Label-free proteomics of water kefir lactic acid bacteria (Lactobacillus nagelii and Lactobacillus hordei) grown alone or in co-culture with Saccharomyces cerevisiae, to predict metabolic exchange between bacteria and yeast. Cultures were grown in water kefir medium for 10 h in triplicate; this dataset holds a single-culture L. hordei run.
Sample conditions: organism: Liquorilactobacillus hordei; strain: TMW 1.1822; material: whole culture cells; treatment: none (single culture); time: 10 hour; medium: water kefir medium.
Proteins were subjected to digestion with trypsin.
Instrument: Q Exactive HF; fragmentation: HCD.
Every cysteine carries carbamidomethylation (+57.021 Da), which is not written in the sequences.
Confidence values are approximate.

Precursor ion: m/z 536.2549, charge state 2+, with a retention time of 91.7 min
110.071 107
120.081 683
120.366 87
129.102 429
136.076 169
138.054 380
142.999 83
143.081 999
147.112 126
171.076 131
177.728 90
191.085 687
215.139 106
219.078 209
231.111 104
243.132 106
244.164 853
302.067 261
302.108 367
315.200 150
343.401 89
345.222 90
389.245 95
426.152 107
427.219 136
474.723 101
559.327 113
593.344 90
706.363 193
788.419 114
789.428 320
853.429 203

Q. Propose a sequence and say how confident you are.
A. SMFM[Oxidation]MLAPK
Assignment confidence: good, 95%

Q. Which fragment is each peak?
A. 120.081 [immonium F], 129.102 [y1-H2O], 147.112 [y1], 191.085 [a2], 219.078 [b2], 244.164 [y2], 315.200 [y3], 426.152 [int(MFM[Oxidation])], 427.219 [y7^2], 559.327 [y5], 706.363 [y6], 789.428 [y7-CH4SO], 853.429 [y7]

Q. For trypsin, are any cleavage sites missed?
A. No.

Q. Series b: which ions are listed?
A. b2.

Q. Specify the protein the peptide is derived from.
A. Translation initiation factor IF-3 (infC, A0A3Q8CA23, Liquorilactobacillus hordei), residues 155 to 163.

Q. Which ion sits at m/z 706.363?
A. You are looking at y6 at m/z 706.363, which corresponds to the last 6 residues (MMLAPK), charge 1+.